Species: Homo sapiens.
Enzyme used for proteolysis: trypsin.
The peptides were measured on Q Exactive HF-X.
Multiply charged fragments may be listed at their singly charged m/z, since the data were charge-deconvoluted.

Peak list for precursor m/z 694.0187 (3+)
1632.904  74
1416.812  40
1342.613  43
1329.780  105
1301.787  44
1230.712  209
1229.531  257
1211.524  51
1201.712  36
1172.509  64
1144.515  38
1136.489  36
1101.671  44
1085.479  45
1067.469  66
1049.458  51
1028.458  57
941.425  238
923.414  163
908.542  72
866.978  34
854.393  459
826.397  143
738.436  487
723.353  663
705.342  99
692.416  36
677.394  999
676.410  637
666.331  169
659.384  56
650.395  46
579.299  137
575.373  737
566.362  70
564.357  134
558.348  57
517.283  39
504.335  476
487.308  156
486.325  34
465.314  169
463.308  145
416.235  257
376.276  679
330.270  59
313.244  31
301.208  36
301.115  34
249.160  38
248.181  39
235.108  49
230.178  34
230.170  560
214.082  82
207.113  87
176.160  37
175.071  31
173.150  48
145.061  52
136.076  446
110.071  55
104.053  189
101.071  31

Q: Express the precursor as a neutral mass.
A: Computed: 2079.034 Da. Method: (m/z − 1.00728) × 3.

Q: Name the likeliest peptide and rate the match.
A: [TMT6plex]-ADYSGMSSGSGLYAQK[TMT6plex] (0.99)

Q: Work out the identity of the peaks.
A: 575.373 is y(3), 376.276 is y(1), 723.353 is b(5), 230.170 is tag ion, 738.436 is y(4), 504.335 is y(2), 854.393 is b(6), 136.076 is Imm-Y, 416.235 is b(2), 1229.531 is b(11), 941.425 is b(7), 104.053 is Imm-M, 666.331 is b(4), 923.414 is b(7)-H2O, 487.308 is y(2)-NH3, 826.397 is a(6), 579.299 is b(3), 705.342 is b(5)-H2O, 207.113 is internal YA-CO, 908.542 is y(6), 1067.469 is b(9)-H2O, 1172.509 is b(10), 1028.458 is b(8), 558.348 is y(3)-NH3, 145.061 is internal SG, 1211.524 is b(11)-H2O, 235.108 is internal YA, 1085.479 is b(9), 1342.613 is b(12), 1144.515 is a(10), 301.208 is b(1), 486.325 is y(2)-H2O, 101.071 is Imm-Q, 175.071 is internal SS

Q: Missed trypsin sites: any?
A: No missed sites.

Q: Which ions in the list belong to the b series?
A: b1, b2, b3, b4, b5, b6, b7, b8, b9, b10, b11 and b12.

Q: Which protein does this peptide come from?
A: Serpin B13 (SERPINB13, Q9UIV8), residues 314 to 329.